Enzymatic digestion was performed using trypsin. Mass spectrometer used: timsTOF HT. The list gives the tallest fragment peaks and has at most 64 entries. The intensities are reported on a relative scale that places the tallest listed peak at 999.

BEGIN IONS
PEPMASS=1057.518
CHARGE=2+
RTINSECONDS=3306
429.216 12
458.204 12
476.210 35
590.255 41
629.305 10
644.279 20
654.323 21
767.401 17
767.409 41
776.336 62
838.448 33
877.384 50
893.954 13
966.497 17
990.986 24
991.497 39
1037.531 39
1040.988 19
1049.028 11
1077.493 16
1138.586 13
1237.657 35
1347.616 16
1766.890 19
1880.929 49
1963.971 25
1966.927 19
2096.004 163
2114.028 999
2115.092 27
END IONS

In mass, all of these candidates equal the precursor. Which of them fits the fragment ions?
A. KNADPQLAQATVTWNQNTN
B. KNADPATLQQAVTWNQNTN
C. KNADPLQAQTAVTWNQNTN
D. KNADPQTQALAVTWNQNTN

A.

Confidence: very strong, 99%
Fragment ions:
* 429.216 = b4
* 458.204 = y4-H2O
* 476.210 = y4
* 590.255 = y5
* 654.323 = b6
* 767.401 = b7
* 776.336 = y6
* 838.448 = b8
* 877.384 = y7
* 966.497 = b9
* 991.497 = b18++
* 1037.531 = b10
* 1077.493 = y9
* 1138.586 = b11
* 1237.657 = b12
* 1347.616 = y12
* 1766.890 = b16
* 1880.929 = b17
* 1963.971 = b18-H2O
* 2114.028 = precursor